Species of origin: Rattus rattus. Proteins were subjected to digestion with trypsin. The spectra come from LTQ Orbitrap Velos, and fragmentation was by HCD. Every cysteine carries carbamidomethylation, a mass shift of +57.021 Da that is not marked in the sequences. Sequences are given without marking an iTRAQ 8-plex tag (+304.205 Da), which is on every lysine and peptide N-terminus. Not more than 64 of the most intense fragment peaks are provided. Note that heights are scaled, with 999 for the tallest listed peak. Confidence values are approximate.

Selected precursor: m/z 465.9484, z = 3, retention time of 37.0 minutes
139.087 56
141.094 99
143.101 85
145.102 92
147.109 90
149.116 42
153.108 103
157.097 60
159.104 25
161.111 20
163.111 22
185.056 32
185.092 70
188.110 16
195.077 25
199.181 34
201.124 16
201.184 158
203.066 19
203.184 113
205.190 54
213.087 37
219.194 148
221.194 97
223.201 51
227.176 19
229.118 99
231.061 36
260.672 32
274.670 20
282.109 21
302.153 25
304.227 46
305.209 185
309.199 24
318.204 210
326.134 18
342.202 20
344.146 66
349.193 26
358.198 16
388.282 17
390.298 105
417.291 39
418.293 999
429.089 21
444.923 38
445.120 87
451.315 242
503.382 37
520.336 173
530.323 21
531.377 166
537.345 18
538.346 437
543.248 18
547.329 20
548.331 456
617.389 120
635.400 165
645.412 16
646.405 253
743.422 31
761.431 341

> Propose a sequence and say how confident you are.
LLDDPSK
Posterior probability: 0.99
Also possible: n/a

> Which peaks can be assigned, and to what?
157.097 internal PS-CO, 185.092 internal PS, 201.124 internal LD-CO, 203.066 internal DD-CO, 213.087 internal DP, 229.118 internal LD, 231.061 internal DD, 260.672 y2-H2O++, 305.209 tag ion, 309.199 y3-H2O++, 318.204 y3++, 344.146 internal LDD, 390.298 a1+, 418.293 b1+, 451.315 y1+, 503.382 a2+, 520.336 y2-H2O+, 531.377 b2+, 538.346 y2+, 617.389 y3-H2O+, 635.400 y3+, 646.405 b3+, 743.422 b4-H2O+, 761.431 b4+

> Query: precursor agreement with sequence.
Since the calculated m/z is 465.9483, the error works out to +0.2 ppm.

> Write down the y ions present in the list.
y1, y2 and y3.